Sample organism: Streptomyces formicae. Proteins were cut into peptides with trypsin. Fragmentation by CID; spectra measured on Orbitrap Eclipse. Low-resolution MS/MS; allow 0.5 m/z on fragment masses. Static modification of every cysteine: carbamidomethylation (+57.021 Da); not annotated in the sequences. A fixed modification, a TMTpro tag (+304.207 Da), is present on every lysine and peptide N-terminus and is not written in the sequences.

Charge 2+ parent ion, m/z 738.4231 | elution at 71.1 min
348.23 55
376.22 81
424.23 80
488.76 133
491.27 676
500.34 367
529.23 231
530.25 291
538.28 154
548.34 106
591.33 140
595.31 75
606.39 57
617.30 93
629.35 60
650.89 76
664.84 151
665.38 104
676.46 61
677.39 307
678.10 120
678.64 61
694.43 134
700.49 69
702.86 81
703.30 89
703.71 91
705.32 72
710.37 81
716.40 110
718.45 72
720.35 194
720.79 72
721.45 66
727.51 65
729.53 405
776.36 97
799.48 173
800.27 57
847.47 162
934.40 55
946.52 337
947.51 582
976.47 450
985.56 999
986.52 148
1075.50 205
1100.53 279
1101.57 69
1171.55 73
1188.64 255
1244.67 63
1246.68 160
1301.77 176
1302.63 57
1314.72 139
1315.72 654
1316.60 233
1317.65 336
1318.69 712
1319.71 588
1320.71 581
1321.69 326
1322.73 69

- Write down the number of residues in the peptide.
  A total of 11 residues.

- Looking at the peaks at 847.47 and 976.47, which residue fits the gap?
  The spacing comes out at 129.00. That corresponds to glutamate (E), residue mass 129.04.

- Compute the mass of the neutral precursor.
  In daltons, 1474.832, from (m/z − 1.00728) × 2.

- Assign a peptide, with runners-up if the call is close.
  - ADGEVAEVLIR	very high, 99%

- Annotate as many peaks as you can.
  348.23 a1, 376.22 b1, 491.27 b2, 500.34 y4, 530.25 b3-H2O, 548.34 b3, 629.35 y5, 677.39 b4, 700.49 y6, 729.53 p-H2O^2, 776.36 b5, 799.48 y7, 847.47 b6, 976.47 b7, 985.56 y9, 986.52 y9 13C, 1075.50 b8, 1100.53 y10, 1101.57 y10 13C, 1188.64 b9, 1301.77 b10, 1302.63 b10 13C

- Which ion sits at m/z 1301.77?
  It is b10 at m/z 1301.77: the first 10 residues (ADGEVAEVLI), charge 1+.

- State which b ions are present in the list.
  b1, b2, b3, b4, b5, b6, b7, b8, b9 and b10.

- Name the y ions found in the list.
  y4, y5, y6, y7, y9 and y10.

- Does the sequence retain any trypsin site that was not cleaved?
  The peptide contains none.